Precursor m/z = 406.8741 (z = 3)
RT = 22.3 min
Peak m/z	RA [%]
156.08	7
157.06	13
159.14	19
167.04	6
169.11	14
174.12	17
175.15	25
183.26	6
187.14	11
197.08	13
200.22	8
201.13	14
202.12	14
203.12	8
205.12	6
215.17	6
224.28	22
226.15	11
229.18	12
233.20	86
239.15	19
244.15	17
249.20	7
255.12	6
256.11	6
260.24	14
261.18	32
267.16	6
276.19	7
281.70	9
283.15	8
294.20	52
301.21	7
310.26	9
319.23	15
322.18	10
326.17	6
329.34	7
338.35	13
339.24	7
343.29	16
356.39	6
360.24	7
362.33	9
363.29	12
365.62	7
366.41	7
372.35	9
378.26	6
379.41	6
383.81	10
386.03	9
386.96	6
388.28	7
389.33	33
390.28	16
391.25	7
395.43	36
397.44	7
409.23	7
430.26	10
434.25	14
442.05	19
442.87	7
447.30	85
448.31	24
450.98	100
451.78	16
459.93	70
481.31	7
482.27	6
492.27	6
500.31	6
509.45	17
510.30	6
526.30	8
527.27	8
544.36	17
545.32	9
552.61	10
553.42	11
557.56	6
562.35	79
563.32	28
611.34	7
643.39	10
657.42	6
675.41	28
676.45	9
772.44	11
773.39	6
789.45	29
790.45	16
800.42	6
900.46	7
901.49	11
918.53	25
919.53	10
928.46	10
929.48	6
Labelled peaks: 390.28 y3+; 447.30 y4+; 224.28 y4++; 562.35 y5+; 281.70 y5++; 675.41 y6+; 338.35 y6++; 789.45 y7+; 395.43 y7++; 918.53 y8+; 459.93 y8++; 509.45 y9++; 301.21 b3+; 430.26 b4+; 900.46 y8-H2O+; 901.49 y8-NH3+; 283.15 b3-H2O+; 526.30 b5-H2O+; 174.12 a2+; 772.44 b7+ or y7-NH3+; 448.31 y4+ iso1; 563.32 y5+ iso1; 676.45 y6+ iso1; 790.45 y7+ iso1; 919.53 y8+ iso1
Proposed peptide: NSVENLDGSRK
Assignment confidence: 0.99
Modifications: none
Monoisotopic mass: 1217.6000 Da
Share of listed intensity explained: 38%
Cleavages seen: 7 of 10

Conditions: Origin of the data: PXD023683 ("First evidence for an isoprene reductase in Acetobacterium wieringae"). The sample: organism: enrichment culture (Acetobacterium wieringae and Comamonas sp.); material: cells; medium: H2/bicarbonate minimal medium; treatment: no isoprene; time: 10 days. Proteins were cut into peptides with trypsin. Instrument = Orbitrap Fusion Lumos; fragmentation = HCD. Fragments were measured at unit resolution, so match them within 0.5 m/z.